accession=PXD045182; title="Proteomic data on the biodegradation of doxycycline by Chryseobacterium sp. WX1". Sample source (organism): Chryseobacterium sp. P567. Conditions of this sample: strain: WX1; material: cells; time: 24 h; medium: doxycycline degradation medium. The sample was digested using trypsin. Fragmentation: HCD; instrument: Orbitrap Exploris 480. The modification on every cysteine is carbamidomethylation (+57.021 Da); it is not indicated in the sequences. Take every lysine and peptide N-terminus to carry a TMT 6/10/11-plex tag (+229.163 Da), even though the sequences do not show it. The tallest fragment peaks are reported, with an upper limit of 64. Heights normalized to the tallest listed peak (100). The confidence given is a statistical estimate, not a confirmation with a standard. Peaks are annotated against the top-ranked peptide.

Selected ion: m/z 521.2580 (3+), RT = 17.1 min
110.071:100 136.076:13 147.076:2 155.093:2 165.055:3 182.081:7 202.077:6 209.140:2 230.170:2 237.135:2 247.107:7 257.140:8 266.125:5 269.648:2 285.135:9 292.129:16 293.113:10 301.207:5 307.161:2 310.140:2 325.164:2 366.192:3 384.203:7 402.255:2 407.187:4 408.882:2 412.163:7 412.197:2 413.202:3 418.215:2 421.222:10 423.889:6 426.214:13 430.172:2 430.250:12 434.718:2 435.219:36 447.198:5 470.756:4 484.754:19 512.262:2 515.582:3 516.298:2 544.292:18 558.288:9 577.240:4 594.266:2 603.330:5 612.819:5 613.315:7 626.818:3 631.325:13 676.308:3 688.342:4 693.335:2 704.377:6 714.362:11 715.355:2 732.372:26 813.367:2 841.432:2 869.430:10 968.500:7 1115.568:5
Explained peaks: Imm-H = 110.07 | Imm-Y = 136.08 | y1 = 182.08 | internal-HV-CO = 209.14 | intact tag = 230.17 | internal-HV = 237.14 | internal-FH-CO = 257.14 | internal-HQ = 266.13 | internal-FH = 285.14 | y2-H2O = 292.13 | y2-NH3 = 293.11 | b1 = 301.21 | y2 = 310.14 | internal-HVF = 384.20 | a2 = 402.26 | y6-NH3^2 = 407.19 | b6-H2O^2 = 426.21 | y3-NH3 = 430.17 | b2 = 430.25 | b6^2 = 435.22 | y3 = 447.20 | b7^2 = 484.75 | internal-VFHQ = 512.26 | p-NH3^3 = 515.58 | a3 = 516.30 | b3 = 544.29 | b8^2 = 558.29 | y4-NH3 = 577.24 | y4 = 594.27 | a4 = 603.33 | b4-H2O = 613.32 | b9^2 = 626.82 | b4 = 631.33 | y5-NH3 = 676.31 | y5 = 693.34 | a5 = 704.38 | b5-H2O = 714.36 | b5 = 732.37 | y6-NH3 = 813.37 | a6 = 841.43 | b6 = 869.43 | b7 = 968.50 | b8 = 1115.57
ID: AENSTHVFHQY 0.99
Modified residues: only the fixed ones
Molecular formula: C67[13C]4H101N18[15N]O21
Calculated mass: 1560.7524 Da
Error: -0.1 ppm
Bonds covered: 10 of 10
Order taken from the database: none